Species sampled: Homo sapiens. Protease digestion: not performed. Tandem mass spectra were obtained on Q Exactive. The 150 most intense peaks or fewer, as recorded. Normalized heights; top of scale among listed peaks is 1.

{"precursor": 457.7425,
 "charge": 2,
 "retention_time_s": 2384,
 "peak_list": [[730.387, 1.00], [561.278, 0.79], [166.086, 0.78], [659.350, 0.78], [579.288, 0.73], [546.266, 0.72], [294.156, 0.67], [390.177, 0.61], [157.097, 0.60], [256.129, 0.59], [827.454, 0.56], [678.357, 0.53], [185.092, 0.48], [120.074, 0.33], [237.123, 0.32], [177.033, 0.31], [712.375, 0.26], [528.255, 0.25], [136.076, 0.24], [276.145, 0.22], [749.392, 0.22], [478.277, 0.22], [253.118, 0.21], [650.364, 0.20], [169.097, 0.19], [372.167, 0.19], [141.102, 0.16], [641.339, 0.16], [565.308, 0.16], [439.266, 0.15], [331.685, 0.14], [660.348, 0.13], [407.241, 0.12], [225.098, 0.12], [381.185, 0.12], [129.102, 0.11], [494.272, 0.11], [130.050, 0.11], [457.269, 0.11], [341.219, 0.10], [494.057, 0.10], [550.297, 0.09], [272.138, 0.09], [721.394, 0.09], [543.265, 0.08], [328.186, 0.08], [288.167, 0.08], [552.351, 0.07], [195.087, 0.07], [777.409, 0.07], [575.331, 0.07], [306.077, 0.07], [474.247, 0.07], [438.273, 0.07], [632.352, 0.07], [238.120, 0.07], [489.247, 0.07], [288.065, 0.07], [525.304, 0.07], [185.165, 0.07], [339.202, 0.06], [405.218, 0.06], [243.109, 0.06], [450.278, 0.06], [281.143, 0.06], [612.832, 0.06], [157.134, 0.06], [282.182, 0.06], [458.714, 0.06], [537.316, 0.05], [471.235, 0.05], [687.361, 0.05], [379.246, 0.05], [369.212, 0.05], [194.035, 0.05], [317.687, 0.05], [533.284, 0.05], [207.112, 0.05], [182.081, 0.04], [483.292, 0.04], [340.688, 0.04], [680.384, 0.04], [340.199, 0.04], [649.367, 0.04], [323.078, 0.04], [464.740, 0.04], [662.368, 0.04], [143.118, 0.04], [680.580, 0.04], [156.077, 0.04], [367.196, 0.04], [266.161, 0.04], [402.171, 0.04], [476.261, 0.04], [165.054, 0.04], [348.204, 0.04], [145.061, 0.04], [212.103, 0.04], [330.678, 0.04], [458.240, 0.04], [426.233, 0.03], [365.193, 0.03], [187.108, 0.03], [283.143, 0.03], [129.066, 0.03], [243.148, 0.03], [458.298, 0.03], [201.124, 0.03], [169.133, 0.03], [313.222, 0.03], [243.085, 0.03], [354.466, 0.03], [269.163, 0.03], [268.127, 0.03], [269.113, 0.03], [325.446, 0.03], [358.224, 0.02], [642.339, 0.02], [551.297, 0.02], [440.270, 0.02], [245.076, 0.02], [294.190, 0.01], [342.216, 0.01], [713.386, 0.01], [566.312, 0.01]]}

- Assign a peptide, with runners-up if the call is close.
  SPALGVHSF 99%

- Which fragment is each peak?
  730.387 y7+, 166.086 y1+, 659.350 y6+, 546.266 y5+, 294.156 internal GVH, 390.177 y3+, 157.097 a2+, 256.129 b3+, 185.092 b2+, 712.375 y7-H2O+, 528.255 y5-H2O+, 749.392 b8+, 253.118 y2+, 169.097 internal PA, 372.167 y3-H2O+, 141.102 internal PA-CO, 641.339 y6-H2O+, 331.685 b7++, 660.348 y6+ M+1, 407.241 internal LGVH, 225.098 internal HS, 381.185 internal GVHS, 341.219 a4+, 721.394 a8+, 575.331 internal PALGVH, 438.273 internal PALGV, 238.120 b3-H2O+, 489.247 y4+, 525.304 b6+, 339.202 internal PALG, 405.218 y8-H2O++, 282.182 internal PAL, 471.235 y4-H2O+, 369.212 b4+, 426.233 b5+, 642.339 y6-H2O+ M+1

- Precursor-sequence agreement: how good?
  Computed m/z 457.7402, giving +5.1 ppm error.

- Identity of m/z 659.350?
  That's y6+ at m/z 659.350, in other words the last 6 residues (LGVHSF), charge 1+.